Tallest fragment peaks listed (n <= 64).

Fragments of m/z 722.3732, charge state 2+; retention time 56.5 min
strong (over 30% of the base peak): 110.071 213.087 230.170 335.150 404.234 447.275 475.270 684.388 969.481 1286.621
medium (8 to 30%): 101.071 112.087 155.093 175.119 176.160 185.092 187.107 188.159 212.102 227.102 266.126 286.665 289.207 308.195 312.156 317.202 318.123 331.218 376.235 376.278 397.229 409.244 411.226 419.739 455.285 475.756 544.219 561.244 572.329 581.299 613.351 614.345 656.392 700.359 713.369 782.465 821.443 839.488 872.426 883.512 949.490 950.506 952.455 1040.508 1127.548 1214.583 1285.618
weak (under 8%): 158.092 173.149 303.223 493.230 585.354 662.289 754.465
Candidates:
1) [TMT6plex]-SSAPPITPEC[Carbamidomethyl]R, probability 90%
Modifications: a TMT 6/10/11-plex tag on the N-terminus and carbamidomethylation on C10; Formula: C58[13C]4H103N16[15N]O20S; Monoisotopic mass: 1442.7391 Da; Precursor error: -5.0 ppm; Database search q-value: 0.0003
Marked peaks: [(112.09, "immonium R-NH3"), (158.09, "y1-NH3"), (175.12, "y1"), (227.10, "int(PE)"), (230.17, "intact tag"), (289.21, "a1"), (308.20, "int(PPI)"), (317.20, "b1"), (318.12, "y2-NH3"), (335.15, "y2"), (376.24, "a2"), (404.23, "b2"), (409.24, "int(PPIT)"), (447.28, "a3"), (475.27, "b3"), (544.22, "y4-NH3"), (561.24, "y4"), (572.33, "b4"), (662.29, "y5"), (713.37, "precursor-H2O(2+)"), (754.47, "a6"), (782.47, "b6"), (872.43, "y7"), (883.51, "b7"), (952.46, "y8-NH3"), (969.48, "y8"), (1040.51, "y9"), (1127.55, "y10")]

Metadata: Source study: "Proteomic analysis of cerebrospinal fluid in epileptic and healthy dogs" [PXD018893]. Organism(s): Canis lupus familiaris. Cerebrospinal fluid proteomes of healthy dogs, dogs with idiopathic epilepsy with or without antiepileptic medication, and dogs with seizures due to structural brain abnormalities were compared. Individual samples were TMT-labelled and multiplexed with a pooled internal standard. The protease used was trypsin. Spectrometer: Q Exactive Plus.